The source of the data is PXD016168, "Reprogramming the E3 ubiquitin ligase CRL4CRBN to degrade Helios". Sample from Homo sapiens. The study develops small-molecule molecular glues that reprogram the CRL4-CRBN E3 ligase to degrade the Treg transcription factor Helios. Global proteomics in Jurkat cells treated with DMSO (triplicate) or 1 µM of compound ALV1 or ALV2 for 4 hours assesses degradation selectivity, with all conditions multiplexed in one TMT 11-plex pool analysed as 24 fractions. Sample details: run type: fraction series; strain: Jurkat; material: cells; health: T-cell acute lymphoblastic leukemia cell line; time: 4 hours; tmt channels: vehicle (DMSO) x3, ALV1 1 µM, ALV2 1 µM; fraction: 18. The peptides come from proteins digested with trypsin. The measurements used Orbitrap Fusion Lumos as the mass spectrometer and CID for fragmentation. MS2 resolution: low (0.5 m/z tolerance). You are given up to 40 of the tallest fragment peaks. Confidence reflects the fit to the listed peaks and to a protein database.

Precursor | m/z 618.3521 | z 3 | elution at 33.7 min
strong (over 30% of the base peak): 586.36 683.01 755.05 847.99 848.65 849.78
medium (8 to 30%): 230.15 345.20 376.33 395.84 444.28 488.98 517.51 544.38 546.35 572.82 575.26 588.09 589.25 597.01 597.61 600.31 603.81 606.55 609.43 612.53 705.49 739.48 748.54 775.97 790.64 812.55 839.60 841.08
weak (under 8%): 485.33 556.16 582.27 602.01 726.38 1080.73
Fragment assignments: 376.33 is y1+, 790.64 is y3+, 395.84 is y3++, 488.98 is y5++, 705.49 is y9++, 755.05 is y10++, 345.20 is b1+, 444.28 is b2+, 739.48 is b10++, 612.53 is prec-H2O+++
Interpretation: [TMT6plex]-DVGDTC[Carbamidomethyl]SVGK[TMT6plex]K[TMT6plex] (0.90)
Mods: a TMT 6/10/11-plex tag on the N-terminus, carbamidomethylation on C6, a TMT 6/10/11-plex tag on K10 and a TMT 6/10/11-plex tag on K11 | Formula: C70[13C]12H140N17[15N]3O25S | Theoretical neutral mass: 1852.0333 Da | Precursor mass error: +0.6 ppm | Cleavages seen: 5 of 10 | Source protein: Lysine-rich nucleolar protein 1 (KNOP1, Q1ED39) | Organism: Homo sapiens | Measured neutral mass: 1852.034 Da | Order not fixed by the main ion series: G3-C6, S7-V8, G9-K10